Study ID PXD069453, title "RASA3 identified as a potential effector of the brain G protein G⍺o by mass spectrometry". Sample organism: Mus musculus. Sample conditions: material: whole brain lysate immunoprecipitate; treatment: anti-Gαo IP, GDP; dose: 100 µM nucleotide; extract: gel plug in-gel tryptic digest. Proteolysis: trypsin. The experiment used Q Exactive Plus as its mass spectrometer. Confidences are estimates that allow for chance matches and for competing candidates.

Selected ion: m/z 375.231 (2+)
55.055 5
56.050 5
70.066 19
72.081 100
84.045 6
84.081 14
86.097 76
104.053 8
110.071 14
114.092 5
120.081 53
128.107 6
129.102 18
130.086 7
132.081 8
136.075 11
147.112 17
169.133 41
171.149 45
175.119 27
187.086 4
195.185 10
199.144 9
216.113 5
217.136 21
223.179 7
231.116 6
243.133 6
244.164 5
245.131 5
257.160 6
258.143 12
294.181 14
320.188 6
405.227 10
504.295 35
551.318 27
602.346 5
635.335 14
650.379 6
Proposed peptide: VVSGLFK
Confidence: fairly high, 95%
Molecular formula: C36H60N8O9 | Calculated monoisotopic mass: 748.4483 Da | Matched intensity: 56% | Backbone bonds with an ion: 3 of 6 | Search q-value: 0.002 | From protein: Sacsin (Sacs, Q9JLC8) | Taxon: Mus musculus | Order not shown by the fragments: S3-L5
Ion assignments:
72.081 → Imm-V
84.081 → Imm-K-NH3
86.097 → Imm-L/I
120.081 → Imm-F
129.102 → y1-H2O
130.086 → y1-NH3
147.112 → y1
171.149 → a2
199.144 → b2
258.143 → int. SGL
294.181 → y2
551.318 → y5